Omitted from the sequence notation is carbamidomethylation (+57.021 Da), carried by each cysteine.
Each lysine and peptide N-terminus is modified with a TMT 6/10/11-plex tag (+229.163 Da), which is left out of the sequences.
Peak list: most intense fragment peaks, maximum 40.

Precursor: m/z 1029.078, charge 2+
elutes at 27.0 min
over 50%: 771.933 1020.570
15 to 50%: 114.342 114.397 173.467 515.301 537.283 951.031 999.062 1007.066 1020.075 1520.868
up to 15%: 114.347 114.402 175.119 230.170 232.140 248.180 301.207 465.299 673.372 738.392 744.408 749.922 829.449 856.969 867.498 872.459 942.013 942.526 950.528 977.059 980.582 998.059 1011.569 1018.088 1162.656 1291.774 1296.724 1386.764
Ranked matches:
1) AVDTGAPITIPVGPATLGR + a sodium ion in place of a proton (+21.982 Da) (site open): 90%
Source protein: ATP synthase subunit beta (CTHT_0006240, G0RYC9)
Residues: 118-136
Species: Chaetomium thermophilum
Neutral mass: 2056.141 Da
Labelled peaks:
  1020.57 precursor-NH3^2
  1020.08 precursor-H2O^2
  537.28 b3
  1520.87 y16
  230.17 tag ion
  175.12 y1
  301.21 b1
  829.45 y17^2
  867.50 y9
  1386.76 b12
  1291.77 y13
  980.58 y10
  232.14 y2

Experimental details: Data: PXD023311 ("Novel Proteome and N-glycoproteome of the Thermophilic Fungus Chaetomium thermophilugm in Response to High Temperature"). The sample originates from Thermochaetoides thermophila. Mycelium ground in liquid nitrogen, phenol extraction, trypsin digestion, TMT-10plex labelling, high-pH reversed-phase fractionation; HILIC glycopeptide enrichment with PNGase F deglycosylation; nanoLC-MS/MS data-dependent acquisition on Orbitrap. Digestion was done with trypsin. Fragment spectra were generated by HCD and measured on Q Exactive Plus.